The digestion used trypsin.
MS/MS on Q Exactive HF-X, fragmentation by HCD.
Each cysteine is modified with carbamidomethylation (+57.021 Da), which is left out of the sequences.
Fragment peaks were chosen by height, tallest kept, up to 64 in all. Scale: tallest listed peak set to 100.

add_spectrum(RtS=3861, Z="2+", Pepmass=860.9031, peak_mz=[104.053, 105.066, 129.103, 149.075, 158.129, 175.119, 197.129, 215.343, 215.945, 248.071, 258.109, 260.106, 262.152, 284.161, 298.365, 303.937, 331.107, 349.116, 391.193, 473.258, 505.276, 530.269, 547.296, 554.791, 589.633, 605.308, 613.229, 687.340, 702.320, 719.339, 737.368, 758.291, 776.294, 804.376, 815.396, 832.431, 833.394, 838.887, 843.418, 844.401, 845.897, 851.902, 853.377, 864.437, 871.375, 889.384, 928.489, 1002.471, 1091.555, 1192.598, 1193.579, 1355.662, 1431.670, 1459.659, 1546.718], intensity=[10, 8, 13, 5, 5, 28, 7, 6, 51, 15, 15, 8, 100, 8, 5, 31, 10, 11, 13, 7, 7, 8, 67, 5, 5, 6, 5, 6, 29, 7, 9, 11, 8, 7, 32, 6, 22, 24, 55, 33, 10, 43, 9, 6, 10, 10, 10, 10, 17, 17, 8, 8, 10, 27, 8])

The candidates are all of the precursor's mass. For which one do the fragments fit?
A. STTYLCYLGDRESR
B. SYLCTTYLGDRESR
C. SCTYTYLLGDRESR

The answer is C.

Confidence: high, 99%
Ion assignments:
175.12	y1
248.07	b2
262.15	y2
331.11	b3-H2O
349.12	b3
391.19	y3
473.26	y8(2+)
530.27	y4-NH3
547.30	y4
554.79	y9(2+)
605.31	y10(2+)
613.23	b5
702.32	y6-NH3
719.34	y6
737.37	y12(2+)
758.29	b6-H2O
776.29	b6
815.40	y7-NH3
832.43	y7
851.90	parent-H2O(2+)
871.38	b7-H2O
889.38	b7
928.49	y8-NH3
1002.47	b8
1091.56	y9-NH3
1192.60	y10-NH3
1355.66	y11-NH3
1459.66	b12